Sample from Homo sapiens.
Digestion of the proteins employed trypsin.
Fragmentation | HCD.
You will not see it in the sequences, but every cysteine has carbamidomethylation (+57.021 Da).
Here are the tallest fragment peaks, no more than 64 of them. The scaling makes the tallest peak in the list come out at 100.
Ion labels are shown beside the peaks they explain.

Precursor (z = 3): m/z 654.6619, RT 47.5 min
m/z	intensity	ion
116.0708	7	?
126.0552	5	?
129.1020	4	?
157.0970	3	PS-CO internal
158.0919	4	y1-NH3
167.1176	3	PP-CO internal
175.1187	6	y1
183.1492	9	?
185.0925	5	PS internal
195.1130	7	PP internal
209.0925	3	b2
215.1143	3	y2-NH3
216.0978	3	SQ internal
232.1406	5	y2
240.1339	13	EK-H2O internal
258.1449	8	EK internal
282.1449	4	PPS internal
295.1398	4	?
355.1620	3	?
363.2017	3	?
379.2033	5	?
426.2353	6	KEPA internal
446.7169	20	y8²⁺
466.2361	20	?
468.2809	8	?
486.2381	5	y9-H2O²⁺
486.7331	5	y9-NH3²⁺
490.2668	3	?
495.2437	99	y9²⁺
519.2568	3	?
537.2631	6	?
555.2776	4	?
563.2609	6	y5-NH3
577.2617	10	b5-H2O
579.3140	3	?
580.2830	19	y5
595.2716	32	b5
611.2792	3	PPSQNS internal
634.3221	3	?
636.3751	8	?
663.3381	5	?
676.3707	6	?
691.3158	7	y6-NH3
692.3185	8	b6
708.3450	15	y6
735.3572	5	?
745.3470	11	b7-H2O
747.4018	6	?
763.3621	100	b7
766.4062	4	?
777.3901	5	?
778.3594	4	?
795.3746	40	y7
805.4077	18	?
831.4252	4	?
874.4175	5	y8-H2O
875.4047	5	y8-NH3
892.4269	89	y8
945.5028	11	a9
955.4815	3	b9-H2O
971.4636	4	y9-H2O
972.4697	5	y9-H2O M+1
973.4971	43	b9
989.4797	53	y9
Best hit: (-17.03)-QPEKEPAPLPPSQNSFGR
Confidence: 99%
Modified residues: cyclisation to pyroglutamate on the N-terminus; Matched intensity: 81%; Species: Homo sapiens